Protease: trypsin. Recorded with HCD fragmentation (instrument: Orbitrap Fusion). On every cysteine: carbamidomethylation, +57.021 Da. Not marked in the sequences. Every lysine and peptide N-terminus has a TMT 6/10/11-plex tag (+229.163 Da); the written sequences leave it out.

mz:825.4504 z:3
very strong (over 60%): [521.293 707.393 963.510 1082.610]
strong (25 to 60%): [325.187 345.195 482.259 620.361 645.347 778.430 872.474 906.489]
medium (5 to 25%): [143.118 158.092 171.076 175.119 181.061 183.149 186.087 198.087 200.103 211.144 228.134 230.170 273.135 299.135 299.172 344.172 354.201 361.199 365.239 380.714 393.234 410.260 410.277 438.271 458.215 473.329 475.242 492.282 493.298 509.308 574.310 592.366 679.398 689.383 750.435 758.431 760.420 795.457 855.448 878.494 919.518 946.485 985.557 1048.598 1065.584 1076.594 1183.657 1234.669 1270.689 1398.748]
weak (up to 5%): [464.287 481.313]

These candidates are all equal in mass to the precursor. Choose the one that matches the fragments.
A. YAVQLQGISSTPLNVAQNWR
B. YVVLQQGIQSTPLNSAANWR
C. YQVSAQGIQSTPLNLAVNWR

C = YQVSAQGIQSTPLNLAVNWR.

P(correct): 99%
Peak annotations: y1-NH3+ at 158.092, y1+ at 175.119, internal PL-CO at 183.149, internal QG at 186.087, internal AQ at 200.103, internal PL at 211.144, internal QV at 228.134, intact tag at 230.170, internal QGI at 299.172, internal PLN at 325.187, y2-NH3+ at 344.172, y2+ at 361.199, a1+ at 365.239, b1+ at 393.234, internal PLNL at 438.271, y3-NH3+ at 458.215, y3+ at 475.242, a2+ at 493.298, internal PLNLA at 509.308, b2+ at 521.293, y4+ at 574.310, a3+ at 592.366, b3+ at 620.361, y5+ at 645.347, a4+ at 679.398, b4-H2O+ at 689.383, b4+ at 707.393, a5+ at 750.435, y6+ at 758.431, b5-H2O+ at 760.420, b5+ at 778.430, y7-NH3+ at 855.448, y7+ at 872.474, a6+ at 878.494, b6+ at 906.489, b7-NH3+ at 946.485, b7+ at 963.510, y8+ at 985.557, a8+ at 1048.598, y9-NH3+ at 1065.584, b8+ at 1076.594, y9+ at 1082.610, y10+ at 1183.657, y11+ at 1270.689, y12+ at 1398.748